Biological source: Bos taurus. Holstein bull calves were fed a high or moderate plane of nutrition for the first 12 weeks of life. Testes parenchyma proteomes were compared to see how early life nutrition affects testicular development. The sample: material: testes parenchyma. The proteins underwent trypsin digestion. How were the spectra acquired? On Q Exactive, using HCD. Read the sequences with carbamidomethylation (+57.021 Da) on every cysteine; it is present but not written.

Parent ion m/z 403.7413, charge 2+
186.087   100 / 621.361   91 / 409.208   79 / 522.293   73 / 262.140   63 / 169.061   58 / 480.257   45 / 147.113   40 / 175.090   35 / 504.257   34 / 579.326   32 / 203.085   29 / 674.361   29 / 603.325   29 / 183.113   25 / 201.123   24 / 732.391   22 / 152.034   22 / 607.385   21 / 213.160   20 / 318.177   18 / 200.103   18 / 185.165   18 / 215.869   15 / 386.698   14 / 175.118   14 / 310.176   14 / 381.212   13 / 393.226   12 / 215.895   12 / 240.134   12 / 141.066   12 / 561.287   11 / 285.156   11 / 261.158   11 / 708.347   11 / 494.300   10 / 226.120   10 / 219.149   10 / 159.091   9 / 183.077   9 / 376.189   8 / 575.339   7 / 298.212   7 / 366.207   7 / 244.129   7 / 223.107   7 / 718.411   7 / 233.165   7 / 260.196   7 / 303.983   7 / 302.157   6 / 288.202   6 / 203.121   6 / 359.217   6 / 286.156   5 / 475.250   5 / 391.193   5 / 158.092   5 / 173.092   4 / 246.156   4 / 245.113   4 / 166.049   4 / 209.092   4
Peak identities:
- y1, 147.113
- y2, 310.176
- y3, 381.212
- y4, 494.300
- y5, 607.385
- b2, 200.103
- y6-NH3, 718.411
- b2-NH3, 183.077
Call: AQILAYK (90%)
Modifications: none
Monoisotopic mass: 805.4698 Da
Species: Bos taurus
Neutral mass: 805.468 Da
Residues whose order the peaks leave open: A1-Q2